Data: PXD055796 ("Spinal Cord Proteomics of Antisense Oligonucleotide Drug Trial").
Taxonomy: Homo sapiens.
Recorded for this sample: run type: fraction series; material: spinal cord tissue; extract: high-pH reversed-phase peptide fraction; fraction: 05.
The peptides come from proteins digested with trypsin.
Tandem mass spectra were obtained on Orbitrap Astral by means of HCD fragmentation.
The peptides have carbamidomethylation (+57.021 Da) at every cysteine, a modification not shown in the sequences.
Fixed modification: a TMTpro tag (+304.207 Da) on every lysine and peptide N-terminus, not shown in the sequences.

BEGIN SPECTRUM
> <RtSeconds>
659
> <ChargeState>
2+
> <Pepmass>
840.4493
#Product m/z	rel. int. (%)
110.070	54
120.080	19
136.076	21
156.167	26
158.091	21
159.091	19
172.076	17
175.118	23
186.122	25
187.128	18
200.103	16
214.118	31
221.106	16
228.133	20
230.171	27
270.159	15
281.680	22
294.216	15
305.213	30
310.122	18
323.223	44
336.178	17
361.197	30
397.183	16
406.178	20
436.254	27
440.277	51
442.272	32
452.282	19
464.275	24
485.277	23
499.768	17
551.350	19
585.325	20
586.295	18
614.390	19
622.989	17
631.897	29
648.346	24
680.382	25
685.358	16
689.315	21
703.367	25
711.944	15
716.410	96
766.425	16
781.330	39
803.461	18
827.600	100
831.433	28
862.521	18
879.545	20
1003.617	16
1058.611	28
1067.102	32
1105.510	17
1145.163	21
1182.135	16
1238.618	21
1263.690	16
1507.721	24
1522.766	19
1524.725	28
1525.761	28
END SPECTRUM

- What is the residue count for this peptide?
  It contains 10 residues.

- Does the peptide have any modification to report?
  Negative.

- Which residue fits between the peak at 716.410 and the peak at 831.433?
  The distance between the peaks is 115.023, which fits the residue mass of aspartate (D), 115.027.

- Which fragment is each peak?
  y1	175.118
y2	361.197
y5	716.410
y6	831.433
y9	1238.618
b1	442.272
y1-NH3	158.091
y4-NH3	586.295
H immonium	110.070
Y immonium	136.076
W immonium	159.091
cleaved tag	305.213

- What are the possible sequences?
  {"HMIYDLIEWR": "firm"}

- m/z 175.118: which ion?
  m/z 175.118 is labelled y1, which refers to the last residue (R), charge 1+.